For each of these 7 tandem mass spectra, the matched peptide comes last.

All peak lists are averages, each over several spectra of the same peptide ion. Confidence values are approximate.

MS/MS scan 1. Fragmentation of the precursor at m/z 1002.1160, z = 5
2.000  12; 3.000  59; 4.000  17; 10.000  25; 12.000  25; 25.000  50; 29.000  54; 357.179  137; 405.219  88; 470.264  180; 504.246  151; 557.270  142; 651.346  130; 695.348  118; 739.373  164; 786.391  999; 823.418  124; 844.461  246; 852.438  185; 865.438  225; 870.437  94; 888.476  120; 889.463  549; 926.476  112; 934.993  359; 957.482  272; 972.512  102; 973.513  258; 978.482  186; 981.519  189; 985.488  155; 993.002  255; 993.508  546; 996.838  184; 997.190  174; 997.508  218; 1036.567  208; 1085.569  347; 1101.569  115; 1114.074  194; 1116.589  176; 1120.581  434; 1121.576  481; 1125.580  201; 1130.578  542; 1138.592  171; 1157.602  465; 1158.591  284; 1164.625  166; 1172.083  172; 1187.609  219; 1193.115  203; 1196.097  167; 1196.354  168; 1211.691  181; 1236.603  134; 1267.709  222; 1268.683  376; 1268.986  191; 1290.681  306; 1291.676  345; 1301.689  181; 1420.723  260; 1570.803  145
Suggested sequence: ILPPPPDVNIM(+15.99)PFEQASGHTIHTIASGPGFPEDLIHQALLTAAYSAR
How sure: strong, 90%
Runners-up: -
Bonds covered: 11 of 46; Protein match: Cardiolipin synthase A (clsA, P0A6H8); Location: 288-334; Taxon: Escherichia coli
Labelled peaks:
2.000  12 (?); 3.000  59 (?); 4.000  17 (?); 10.000  25 (?); 12.000  25 (?); 25.000  50 (?); 29.000  54 (?); 357.179  137 (?); 405.219  88 (?); 470.264  180 (?); 504.246  151 (int(PPPPD)); 557.270  142 (?); 651.346  130 (y12++); 695.348  118 (?); 739.373  164 (y7+); 786.391  999 (?); 823.418  124 (?); 844.461  246 (?); 852.438  185 (y8+); 865.438  225 (?); 870.437  94 (?); 888.476  120 (?); 889.463  549 (?); 926.476  112 (b9-NH3+); 934.993  359 (y17++); 957.482  272 (?); 972.512  102 (?); 973.513  258 (?); 978.482  186 (?); 981.519  189 (?); 985.488  155 (?); 993.002  255 (?); 993.508  546 (?); 996.838  184 (?); 997.190  174 (?); 997.508  218 (?); 1036.567  208 (y10+); 1085.569  347 (y20++); 1101.569  115 (y32+++); 1114.074  194 (y21++); 1116.589  176 (?); 1120.581  434 (?); 1121.576  481 (?); 1125.580  201 (?); 1130.578  542 (?); 1138.592  171 (?); 1157.602  465 (y22++); 1158.591  284 (?); 1164.625  166 (y11+); 1172.083  172 (?); 1187.609  219 (?); 1193.115  203 (y23++); 1196.097  167 (b22-NH3++); 1196.354  168 (?); 1211.691  181 (?); 1236.603  134 (?); 1267.709  222 (?); 1268.683  376 (?); 1268.986  191 (?); 1290.681  306 (?); 1291.676  345 (y25-NH3++); 1301.689  181 (y12+); 1420.723  260 (?); 1570.803  145 (?)

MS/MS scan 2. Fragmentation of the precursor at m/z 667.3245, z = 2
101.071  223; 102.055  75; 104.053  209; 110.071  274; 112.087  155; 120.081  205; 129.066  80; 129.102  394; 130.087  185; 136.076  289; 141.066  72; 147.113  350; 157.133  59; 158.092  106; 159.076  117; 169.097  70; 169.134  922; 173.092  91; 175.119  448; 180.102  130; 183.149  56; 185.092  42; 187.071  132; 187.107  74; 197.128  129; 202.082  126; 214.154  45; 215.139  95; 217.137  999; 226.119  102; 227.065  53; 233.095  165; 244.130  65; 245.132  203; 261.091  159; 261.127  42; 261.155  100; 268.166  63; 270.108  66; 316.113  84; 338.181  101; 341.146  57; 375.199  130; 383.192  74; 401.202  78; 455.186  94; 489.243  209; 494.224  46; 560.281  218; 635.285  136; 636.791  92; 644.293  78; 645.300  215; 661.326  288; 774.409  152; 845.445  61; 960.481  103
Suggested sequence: IMEN(+0.98)ALTANNNK
How sure: very strong, 99%
Runners-up: -
Bonds covered: 10 of 11; Protein match: D-xylose-binding periplasmic protein (xylF, P37387); Location: 200-211; Taxon: Escherichia coli
Labelled peaks:
101.071  223 (?); 102.055  75 (immonium E); 104.053  209 (immonium M); 110.071  274 (?); 112.087  155 (?); 120.081  205 (?); 129.066  80 (?); 129.102  394 (y1-H2O+); 130.087  185 (y1-NH3+); 136.076  289 (?); 141.066  72 (?); 147.113  350 (y1+); 157.133  59 (?); 158.092  106 (?); 159.076  117 (?); 169.097  70 (?); 169.134  922 (?); 173.092  91 (?); 175.119  448 (?); 180.102  130 (?); 183.149  56 (?); 185.092  42 (?); 187.071  132 (?); 187.107  74 (?); 197.128  129 (?); 202.082  126 (?); 214.154  45 (?); 215.139  95 (?); 217.137  999 (a2+); 226.119  102 (?); 227.065  53 (?); 233.095  165 (?); 244.130  65 (y2-NH3+); 245.132  203 (b2+); 261.091  159 (?); 261.127  42 (?); 261.155  100 (y2+); 268.166  63 (?); 270.108  66 (?); 316.113  84 (int(EN(+0.98)A)); 338.181  101 (?); 341.146  57 (?); 375.199  130 (y3+); 383.192  74 (?); 401.202  78 (int(N(+0.98)ALT)); 455.186  94 (?); 489.243  209 (y4+); 494.224  46 (?); 560.281  218 (y5+); 635.285  136 (?); 636.791  92 (?); 644.293  78 (y6-NH3+); 645.300  215 (?); 661.326  288 (y6+); 774.409  152 (y7+); 845.445  61 (y8+); 960.481  103 (y9+)

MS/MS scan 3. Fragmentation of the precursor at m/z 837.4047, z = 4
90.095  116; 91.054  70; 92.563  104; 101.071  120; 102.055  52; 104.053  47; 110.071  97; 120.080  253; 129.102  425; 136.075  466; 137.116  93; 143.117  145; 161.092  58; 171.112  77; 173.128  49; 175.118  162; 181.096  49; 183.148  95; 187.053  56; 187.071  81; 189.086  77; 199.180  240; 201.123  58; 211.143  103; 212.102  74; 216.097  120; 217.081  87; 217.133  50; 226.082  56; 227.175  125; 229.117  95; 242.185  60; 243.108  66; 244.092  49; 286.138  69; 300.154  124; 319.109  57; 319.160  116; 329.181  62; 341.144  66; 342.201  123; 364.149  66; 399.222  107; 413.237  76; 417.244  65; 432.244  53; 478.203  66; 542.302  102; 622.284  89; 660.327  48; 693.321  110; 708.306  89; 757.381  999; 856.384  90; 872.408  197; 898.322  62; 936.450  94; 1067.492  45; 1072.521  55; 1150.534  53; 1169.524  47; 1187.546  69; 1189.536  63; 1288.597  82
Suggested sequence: ILDAVPAGHDFTPLMTCYLTDSLDPNELER
How sure: strong, 90%
Runners-up: -
Bonds covered: 11 of 29; Protein match: Dihydroorotase (pyrC, P05020); Location: 63-92; Taxon: Escherichia coli
Labelled peaks:
90.095  116 (?); 91.054  70 (?); 92.563  104 (?); 101.071  120 (?); 102.055  52 (immonium E); 104.053  47 (immonium M); 110.071  97 (immonium H); 120.080  253 (immonium F); 129.102  425 (?); 136.075  466 (immonium Y); 137.116  93 (?); 143.117  145 (int(AV-CO)); 161.092  58 (?); 171.112  77 (int(AV)); 173.128  49 (int(SL-CO)); 175.118  162 (y1+); 181.096  49 (?); 183.148  95 (int(PL-CO)); 187.053  56 (?); 187.071  81 (int(DA)); 189.086  77 (int(TD-CO)); 199.180  240 (a2+); 201.123  58 (int(SL)); 211.143  103 (int(PL)); 212.102  74 (int(PN)); 216.097  120 (int(NE-CO)); 217.081  87 (int(TD)); 217.133  50 (?); 226.082  56 (int(NE-H2O)); 227.175  125 (b2+); 229.117  95 (int(LD)); 242.185  60 (?); 243.108  66 (?); 244.092  49 (int(NE)); 286.138  69 (int(DAV)); 300.154  124 (int(LDA)); 319.109  57 (?); 319.160  116 (?); 329.181  62 (?); 341.144  66 (int(PNE)); 342.201  123 (b3+); 364.149  66 (int(DFT)); 399.222  107 (int(LDAV)); 413.237  76 (b4+); 417.244  65 (y3+); 432.244  53 (?); 478.203  66 (int(PAGHD)); 542.302  102 (?); 622.284  89 (?); 660.327  48 (y5+); 693.321  110 (?); 708.306  89 (?); 757.381  999 (y6+); 856.384  90 (?); 872.408  197 (y7+); 898.322  62 (?); 936.450  94 (?); 1067.492  45 (?); 1072.521  55 (y9+); 1150.534  53 (?); 1169.524  47 (?); 1187.546  69 (y10+); 1189.536  63 (?); 1288.597  82 (y11+)

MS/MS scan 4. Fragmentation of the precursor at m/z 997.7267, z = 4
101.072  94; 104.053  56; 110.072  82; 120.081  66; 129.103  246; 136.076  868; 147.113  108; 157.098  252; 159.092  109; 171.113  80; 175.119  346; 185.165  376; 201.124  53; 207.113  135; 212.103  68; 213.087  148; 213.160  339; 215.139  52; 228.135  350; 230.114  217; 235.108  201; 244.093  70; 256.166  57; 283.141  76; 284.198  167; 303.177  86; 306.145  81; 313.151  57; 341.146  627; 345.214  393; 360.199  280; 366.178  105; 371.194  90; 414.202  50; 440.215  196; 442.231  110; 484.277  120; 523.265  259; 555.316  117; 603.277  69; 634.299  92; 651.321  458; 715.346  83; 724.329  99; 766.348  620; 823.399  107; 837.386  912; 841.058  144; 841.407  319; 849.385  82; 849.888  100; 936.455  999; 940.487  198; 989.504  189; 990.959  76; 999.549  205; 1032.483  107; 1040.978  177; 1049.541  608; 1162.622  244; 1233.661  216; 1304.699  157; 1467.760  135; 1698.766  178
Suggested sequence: IVAEAAC(+57.02)AEGETIHN(+0.98)MPGGATPDQVYAALLVADQYGQR
How sure: very strong, 98%
Runners-up: -
Bonds covered: 18 of 37; Protein match: Glycerol dehydrogenase (gldA, P0A9S5); Location: 324-361; Taxon: Escherichia coli
Labelled peaks:
101.072  94 (immonium Q); 104.053  56 (immonium M); 110.072  82 (immonium H); 120.081  66 (?); 129.103  246 (?); 136.076  868 (immonium Y); 147.113  108 (?); 157.098  252 (?); 159.092  109 (?); 171.113  80 (int(VA)); 175.119  346 (y1+); 185.165  376 (a2+); 201.124  53 (?); 207.113  135 (int(YA-CO)); 212.103  68 (int(PGG)); 213.087  148 (int(PD)); 213.160  339 (b2+); 215.139  52 (int(TI)); 228.135  350 (int(QV)); 230.114  217 (int(GAT)); 235.108  201 (int(YA)); 244.093  70 (int(DQ)); 256.166  57 (int(AAL)); 283.141  76 (int(PGGA)); 284.198  167 (b3+); 303.177  86 (y2+); 306.145  81 (int(YAA)); 313.151  57 (?); 341.146  627 (int(PDQ)); 345.214  393 (?); 360.199  280 (y3+); 366.178  105 (int(IHN(+0.98))); 371.194  90 (int(VAEA)); 414.202  50 (int(VADQ)); 440.215  196 (int(PDQV)); 442.231  110 (?); 484.277  120 (b5+); 523.265  259 (y4+); 555.316  117 (b6+); 603.277  69 (int(PDQVY)); 634.299  92 (y5-NH3+); 651.321  458 (y5+); 715.346  83 (b7+); 724.329  99 (?); 766.348  620 (y6+); 823.399  107 (?); 837.386  912 (y7+); 841.058  144 (?); 841.407  319 (?); 849.385  82 (?); 849.888  100 (?); 936.455  999 (y8+); 940.487  198 (?); 989.504  189 (?); 990.959  76 (?); 999.549  205 (?); 1032.483  107 (?); 1040.978  177 (?); 1049.541  608 (y9+); 1162.622  244 (y10+); 1233.661  216 (y11+); 1304.699  157 (y12+); 1467.760  135 (y13+); 1698.766  178 (?)

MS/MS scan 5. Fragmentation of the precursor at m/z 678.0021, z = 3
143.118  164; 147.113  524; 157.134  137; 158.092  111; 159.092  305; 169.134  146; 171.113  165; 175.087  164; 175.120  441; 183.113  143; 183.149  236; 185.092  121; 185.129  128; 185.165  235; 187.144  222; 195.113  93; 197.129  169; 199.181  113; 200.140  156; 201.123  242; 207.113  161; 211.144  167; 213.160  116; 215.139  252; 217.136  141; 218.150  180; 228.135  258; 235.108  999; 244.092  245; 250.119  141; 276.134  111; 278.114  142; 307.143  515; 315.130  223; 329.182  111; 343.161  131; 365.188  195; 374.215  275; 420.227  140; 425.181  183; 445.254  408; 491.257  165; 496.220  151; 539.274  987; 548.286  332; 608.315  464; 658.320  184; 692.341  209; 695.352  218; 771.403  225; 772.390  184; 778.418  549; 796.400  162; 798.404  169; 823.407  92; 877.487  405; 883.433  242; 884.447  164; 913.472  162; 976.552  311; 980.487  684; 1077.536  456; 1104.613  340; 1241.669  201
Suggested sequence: ITIN(+0.98)YFAMPPSTFGAIC(+57.02)K
How sure: very strong, 99%
Runners-up: -
Bonds covered: 10 of 17; Protein match: Glucose-6-phosphate 1-dehydrogenase (zwf, P0AC53); Location: 112-129; Taxon: Escherichia coli
Labelled peaks:
143.118  164 (?); 147.113  524 (y1+); 157.134  137 (?); 158.092  111 (?); 159.092  305 (?); 169.134  146 (?); 171.113  165 (?); 175.087  164 (?); 175.120  441 (?); 183.113  143 (?); 183.149  236 (?); 185.092  121 (?); 185.129  128 (?); 185.165  235 (?); 187.144  222 (a2+); 195.113  93 (?); 197.129  169 (b2-H2O+); 199.181  113 (?); 200.140  156 (?); 201.123  242 (?); 207.113  161 (?); 211.144  167 (?); 213.160  116 (?); 215.139  252 (b2+); 217.136  141 (?); 218.150  180 (?); 228.135  258 (?); 235.108  999 (?); 244.092  245 (?); 250.119  141 (?); 276.134  111 (int(FGA)); 278.114  142 (?); 307.143  515 (y2+); 315.130  223 (?); 329.182  111 (?); 343.161  131 (?); 365.188  195 (?); 374.215  275 (?); 420.227  140 (y3+); 425.181  183 (?); 445.254  408 (?); 491.257  165 (?); 496.220  151 (?); 539.274  987 (y10++); 548.286  332 (y5+); 608.315  464 (?); 658.320  184 (?); 692.341  209 (?); 695.352  218 (y6+); 771.403  225 (?); 772.390  184 (?); 778.418  549 (?); 796.400  162 (y7+); 798.404  169 (?); 823.407  92 (?); 877.487  405 (?); 883.433  242 (y8+); 884.447  164 (y8+ isotope); 913.472  162 (?); 976.552  311 (?); 980.487  684 (y9+); 1077.536  456 (y10+); 1104.613  340 (?); 1241.669  201 (?)

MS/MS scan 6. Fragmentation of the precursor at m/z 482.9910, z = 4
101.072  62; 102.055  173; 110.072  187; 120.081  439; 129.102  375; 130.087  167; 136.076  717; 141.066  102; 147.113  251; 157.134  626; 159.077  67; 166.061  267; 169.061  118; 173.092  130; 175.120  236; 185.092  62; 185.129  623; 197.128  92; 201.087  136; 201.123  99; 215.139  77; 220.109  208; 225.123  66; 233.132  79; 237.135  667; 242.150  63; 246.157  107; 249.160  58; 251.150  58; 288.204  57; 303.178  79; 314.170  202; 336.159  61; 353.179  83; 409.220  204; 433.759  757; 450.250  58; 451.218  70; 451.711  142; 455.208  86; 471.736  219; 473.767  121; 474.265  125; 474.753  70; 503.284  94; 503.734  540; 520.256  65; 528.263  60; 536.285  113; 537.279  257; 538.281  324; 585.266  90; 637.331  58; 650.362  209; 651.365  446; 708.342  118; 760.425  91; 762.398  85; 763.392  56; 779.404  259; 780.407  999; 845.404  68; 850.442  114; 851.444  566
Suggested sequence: IKEELFYPSNEEKM(+15.99)R
How sure: very strong, 99%
Runners-up: -
Bonds covered: 6 of 14; Protein match: ATP-dependent RNA helicase RhlB (rhlB, P0A8J8); Location: 231-245; Taxon: Escherichia coli
Labelled peaks:
101.072  62 (?); 102.055  173 (immonium E); 110.072  187 (?); 120.081  439 (immonium F); 129.102  375 (?); 130.087  167 (?); 136.076  717 (immonium Y); 141.066  102 (?); 147.113  251 (?); 157.134  626 (?); 159.077  67 (?); 166.061  267 (?); 169.061  118 (?); 173.092  130 (?); 175.120  236 (y1+); 185.092  62 (?); 185.129  623 (?); 197.128  92 (?); 201.087  136 (?); 201.123  99 (?); 215.139  77 (?); 220.109  208 (?); 225.123  66 (?); 233.132  79 (?); 237.135  667 (?); 242.150  63 (?); 246.157  107 (?); 249.160  58 (?); 251.150  58 (?); 288.204  57 (?); 303.178  79 (?); 314.170  202 (?); 336.159  61 (y8+++); 353.179  83 (?); 409.220  204 (?); 433.759  757 (?); 450.250  58 (y3+); 451.218  70 (?); 451.711  142 (?); 455.208  86 (y7++); 471.736  219 (y8-CH4SO++); 473.767  121 (?); 474.265  125 (?); 474.753  70 (?); 503.284  94 (?); 503.734  540 (y8++); 520.256  65 (?); 528.263  60 (?); 536.285  113 (?); 537.279  257 (?); 538.281  324 (?); 585.266  90 (y9++); 637.331  58 (?); 650.362  209 (?); 651.365  446 (?); 708.342  118 (y5+); 760.425  91 (b6+); 762.398  85 (?); 763.392  56 (?); 779.404  259 (?); 780.407  999 (?); 845.404  68 (y7-CH4SO+); 850.442  114 (?); 851.444  566 (?)

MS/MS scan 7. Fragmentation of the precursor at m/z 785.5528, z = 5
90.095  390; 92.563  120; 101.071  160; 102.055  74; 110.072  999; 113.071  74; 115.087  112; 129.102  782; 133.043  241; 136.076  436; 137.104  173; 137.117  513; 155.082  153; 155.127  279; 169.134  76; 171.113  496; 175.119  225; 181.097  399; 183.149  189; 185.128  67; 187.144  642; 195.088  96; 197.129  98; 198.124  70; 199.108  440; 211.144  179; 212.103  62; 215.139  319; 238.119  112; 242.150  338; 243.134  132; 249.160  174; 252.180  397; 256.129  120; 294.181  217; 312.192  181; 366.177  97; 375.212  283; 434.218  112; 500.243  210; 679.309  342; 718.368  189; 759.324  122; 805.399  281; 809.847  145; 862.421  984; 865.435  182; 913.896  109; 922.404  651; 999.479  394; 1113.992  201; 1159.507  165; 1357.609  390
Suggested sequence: IPTLEEC(+57.02)DVCHGSGAKPGTQPQTC(+57.02)PTC(+57.02)HGSGQVQMR
How sure: strong, 90%
Runners-up: -
Bonds covered: 14 of 35; Protein match: Chaperone protein DnaJ (dnaJ, P08622); Location: 138-173; Taxon: Escherichia coli
Labelled peaks:
90.095  390 (?); 92.563  120 (?); 101.071  160 (immonium Q); 102.055  74 (immonium E); 110.072  999 (immonium H); 113.071  74 (?); 115.087  112 (?); 129.102  782 (?); 133.043  241 (immonium C(cam)); 136.076  436 (?); 137.104  173 (?); 137.117  513 (?); 155.082  153 (int(PG)); 155.127  279 (?); 169.134  76 (?); 171.113  496 (int(PT-CO)); 175.119  225 (y1+); 181.097  399 (int(PT-H2O)); 183.149  189 (a2+); 185.128  67 (?); 187.144  642 (int(TL-CO)); 195.088  96 (int(HG)); 197.129  98 (int(TL-H2O)); 198.124  70 (?); 199.108  440 (int(PT)); 211.144  179 (b2+); 212.103  62 (?); 215.139  319 (int(TL)); 238.119  112 (int(PGT-H2O)); 242.150  338 (?); 243.134  132 (int(LE)); 249.160  174 (?); 252.180  397 (?); 256.129  120 (int(PGT)); 294.181  217 (b3-H2O+); 312.192  181 (b3+); 366.177  97 (?); 375.212  283 (?); 434.218  112 (y3+); 500.243  210 (y9++); 679.309  342 (y12++); 718.368  189 (y6+); 759.324  122 (y13++); 805.399  281 (y7+); 809.847  145 (y14++); 862.421  984 (y8+); 865.435  182 (?); 913.896  109 (y16-NH3++); 922.404  651 (y16++); 999.479  394 (y9+); 1113.992  201 (y20++); 1159.507  165 (y10+); 1357.609  390 (y12+)

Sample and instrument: Source organism: Escherichia coli. The data were collected using HCD fragmentation.